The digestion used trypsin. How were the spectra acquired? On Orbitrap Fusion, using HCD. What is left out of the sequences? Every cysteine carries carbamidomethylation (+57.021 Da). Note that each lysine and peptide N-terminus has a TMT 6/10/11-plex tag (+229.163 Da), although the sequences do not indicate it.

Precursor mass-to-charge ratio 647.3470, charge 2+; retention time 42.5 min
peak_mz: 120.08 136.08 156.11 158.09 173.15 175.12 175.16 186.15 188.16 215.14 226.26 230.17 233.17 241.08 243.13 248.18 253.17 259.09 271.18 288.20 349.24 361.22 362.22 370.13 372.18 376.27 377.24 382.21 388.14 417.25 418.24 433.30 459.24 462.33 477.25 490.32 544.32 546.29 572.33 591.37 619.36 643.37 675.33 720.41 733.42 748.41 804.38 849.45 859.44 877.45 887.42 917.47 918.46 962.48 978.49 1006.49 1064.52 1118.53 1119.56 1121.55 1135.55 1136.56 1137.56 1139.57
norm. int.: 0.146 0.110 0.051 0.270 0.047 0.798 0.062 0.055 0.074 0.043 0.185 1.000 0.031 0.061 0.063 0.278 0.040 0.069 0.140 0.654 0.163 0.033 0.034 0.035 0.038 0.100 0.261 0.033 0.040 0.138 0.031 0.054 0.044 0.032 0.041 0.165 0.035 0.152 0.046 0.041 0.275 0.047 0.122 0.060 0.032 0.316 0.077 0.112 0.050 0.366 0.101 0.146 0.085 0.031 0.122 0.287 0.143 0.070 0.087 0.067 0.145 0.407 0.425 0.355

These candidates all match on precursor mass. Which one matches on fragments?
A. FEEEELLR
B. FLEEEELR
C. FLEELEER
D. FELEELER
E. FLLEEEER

FLEEEELR, candidate B.

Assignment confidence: firm
Fragment ions: 120.08 imm(F) | 158.09 y1-NH3 | 175.12 y1 | 215.14 int. LE-CO | 230.17 whole tag | 241.08 int. EE-H2O | 243.13 int. LE | 259.09 int. EE | 271.18 y2-NH3 | 288.20 y2 | 349.24 a1 | 372.18 int. LEE | 377.24 b1 | 417.25 y3 | 459.24 y7(2+) | 462.33 a2 | 490.32 b2 | 546.29 y4 | 591.37 a3 | 619.36 b3 | 675.33 y5 | 720.41 a4 | 748.41 b4 | 804.38 y6 | 849.45 a5 | 859.44 b5-H2O | 877.45 b5 | 917.47 y7 | 978.49 a6 | 1006.49 b6 | 1119.56 b7